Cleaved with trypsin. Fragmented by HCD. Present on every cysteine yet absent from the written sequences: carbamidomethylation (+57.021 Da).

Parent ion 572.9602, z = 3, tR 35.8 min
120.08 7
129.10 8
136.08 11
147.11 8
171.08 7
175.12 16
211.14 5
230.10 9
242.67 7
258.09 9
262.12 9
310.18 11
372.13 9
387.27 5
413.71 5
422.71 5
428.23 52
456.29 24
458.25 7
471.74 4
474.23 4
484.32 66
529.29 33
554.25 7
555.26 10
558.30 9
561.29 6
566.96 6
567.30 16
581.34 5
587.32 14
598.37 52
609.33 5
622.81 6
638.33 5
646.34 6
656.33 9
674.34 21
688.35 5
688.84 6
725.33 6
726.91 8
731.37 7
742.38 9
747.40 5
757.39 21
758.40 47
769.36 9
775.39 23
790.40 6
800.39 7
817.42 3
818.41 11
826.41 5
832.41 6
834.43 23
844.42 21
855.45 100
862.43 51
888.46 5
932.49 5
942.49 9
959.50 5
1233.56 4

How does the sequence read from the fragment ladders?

A neutral mass of 1715.859 Da follows from the precursor at m/z 572.9602 with charge 3+.

Starting from water plus a proton (19.018), the y series reads from the C-terminus:
y1 175.12: +156.10 = R
y3 387.27: +212.15 = a gap that may be L/I + V (this step gives no order)
y4 484.32: +97.05 = P
y5 598.37: +114.05 = N
y6 758.40: +160.03 = C(+57.02)
y7 855.45: +97.05 = P
y8 942.49: +87.04 = S
From the final y ion to the whole peptide (MH+): 774.38 = an unassigned stretch

b ions, from the N-terminus, starting at a proton (1.007):
b? 474.23: +473.22 = an unassigned stretch
b? 587.32: +113.09 = L/I
b? 674.34: +87.02 = S
b? 775.39: +101.05 = T
b? 862.43: +87.04 = S
b? 1233.56: +371.13 = an unassigned stretch

Reading, N- to C-terminus: [473.22]LSTSPCNP[212.15]R (unresolved stretches are given as masses). Leu and Ile weigh the same, so both are written L.

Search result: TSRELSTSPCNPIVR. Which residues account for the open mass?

473.22: TSRE, 473.223 by calculation
212.15: IV, 212.152 by calculation
Whole peptide: calculated 1715.862 Da, measured 1715.859.

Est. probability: 99%
Peak labels: 171.08 [b2-H2O], 175.12 [y1], 211.14 [PI internal], 230.10 [PC-CO internal], 242.67 [y4^2+], 258.09 [PC internal], 372.13 [PCN internal], 387.27 [y3], 422.71 [b8-H2O^2+], 428.23 [y7^2+], 471.74 [y8^2+], 474.23 [b4], 484.32 [y4], 566.96 [parent-H2O^3+], 581.34 [y5-NH3], 587.32 [b5], 598.37 [y5], 656.33 [b6-H2O], 674.34 [b6], 747.40 [a7], 757.39 [b7-H2O], 758.40 [y6], 775.39 [b7], 834.43 [a8], 844.42 [b8-H2O], 855.45 [y7], 862.43 [b8], 942.49 [y8], 1233.56 [b11]